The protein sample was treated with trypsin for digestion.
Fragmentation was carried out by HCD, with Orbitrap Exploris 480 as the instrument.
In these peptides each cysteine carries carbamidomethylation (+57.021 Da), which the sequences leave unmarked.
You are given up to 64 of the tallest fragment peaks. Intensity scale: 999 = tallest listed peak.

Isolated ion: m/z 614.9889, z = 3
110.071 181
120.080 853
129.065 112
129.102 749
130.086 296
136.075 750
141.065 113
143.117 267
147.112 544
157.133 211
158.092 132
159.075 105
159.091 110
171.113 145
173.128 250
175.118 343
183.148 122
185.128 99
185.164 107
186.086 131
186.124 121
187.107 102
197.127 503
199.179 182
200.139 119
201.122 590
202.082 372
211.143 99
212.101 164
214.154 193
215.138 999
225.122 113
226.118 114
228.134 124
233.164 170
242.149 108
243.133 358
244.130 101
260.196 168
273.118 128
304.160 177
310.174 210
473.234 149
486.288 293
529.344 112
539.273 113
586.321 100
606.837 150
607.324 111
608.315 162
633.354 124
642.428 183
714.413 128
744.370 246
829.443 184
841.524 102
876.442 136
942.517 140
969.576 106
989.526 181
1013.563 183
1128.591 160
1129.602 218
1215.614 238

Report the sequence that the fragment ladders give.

The precursor sits at m/z 614.9889 with charge 3+, so the neutral mass is 1841.945 Da.

Stepping through the y ions from the C-terminus, beginning from water plus a proton (19.018):
y1 147.112: +128.094 = K
y2 310.174: +163.062 = Y
y3 473.234: +163.060 = Y
y4 586.321: +113.087 = L/I
y5 714.413: +128.092 = K
y6 829.443: +115.030 = D
y7 942.517: +113.074 = L/I
y8 1013.563: +71.046 = A
y9 1128.591: +115.028 = D
y10 1215.614: +87.023 = S
Last y -> MH+ (whole peptide): 627.34 = an unassigned stretch

Sequence with mass gaps: [627.34 Da]SDALDKLYYK. Mass does not tell L from I, so L stands for either.

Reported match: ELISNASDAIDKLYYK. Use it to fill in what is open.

ELISNA accounts for the 627.34 gap (calc. 627.323).
Peptide mass: 1841.941 Da (calculated).

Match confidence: 0.99
Peak identities: y1 (147.112) | y2 (310.174) | y3 (473.234) | y4 (586.321) | y5 (714.413) | y6 (829.443) | y7 (942.517) | y8 (1013.563) | y9 (1128.591) | y10 (1215.614) | y10^2 (608.315) | y13^2 (744.370) | b2 (243.133) | y1-H2O (129.102) | y1-NH3 (130.086) | b2-H2O (225.122) | a2 (215.138) | internal SNA (273.118) | immonium Y (136.075) | y9 iso1 (1129.602)